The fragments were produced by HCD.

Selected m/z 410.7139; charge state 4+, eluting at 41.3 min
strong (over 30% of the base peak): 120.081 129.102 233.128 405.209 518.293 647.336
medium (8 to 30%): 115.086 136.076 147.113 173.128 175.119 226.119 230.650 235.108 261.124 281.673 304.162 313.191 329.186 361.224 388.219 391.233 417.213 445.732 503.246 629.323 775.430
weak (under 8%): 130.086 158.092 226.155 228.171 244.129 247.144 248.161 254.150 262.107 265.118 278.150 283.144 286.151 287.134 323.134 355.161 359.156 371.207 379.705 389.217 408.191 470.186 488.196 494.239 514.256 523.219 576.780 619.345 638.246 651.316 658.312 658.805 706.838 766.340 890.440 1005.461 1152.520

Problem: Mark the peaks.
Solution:
| m/z | ion |
|---|---|
| 175.12 | y1 |
| 304.16 | y2 |
| 405.21 | y3 |
| 518.29 | y4 |
| 647.34 | y5 |
| 775.43 | y6 |
| 388.22 | y6++ |
| 445.73 | y7++ |
| 503.25 | y8++ |
| 576.78 | y9++ |
| 658.31 | y10++ |
| 706.84 | y11++ |
| 514.26 | y12+++ |
| 228.17 | b2 |
| 158.09 | y1-NH3 |
| 286.15 | y2-H2O |
| 287.13 | y2-NH3 |
| 629.32 | y5-H2O |
| 379.71 | y6-NH3++ |
| 494.24 | y8-H2O++ |
| 226.16 | int(KP) |
| 233.13 | int(PY-CO) |
| 244.13 | int(DK) |
| 261.12 | int(PY) |
| 359.16 | int(DDK) |
| 389.22 | int(KPY) |
| 408.19 | int(PYF) |
| 488.20 | int(DDKE) |
| 523.22 | int(PYFD) |
| 638.25 | int(PYFDD) |
| 766.34 | int(PYFDDK) |
| 120.08 | immonium F |
| 136.08 | immonium Y |

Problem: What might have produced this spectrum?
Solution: VKPYFDDKELTER
Confidence: high, 99%
Next best: nothing close

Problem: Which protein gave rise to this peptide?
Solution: Dedicator of cytokinesis protein 11 (DOCK11, Q5JSL3), residues 1838 to 1850.

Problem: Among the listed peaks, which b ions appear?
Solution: b2.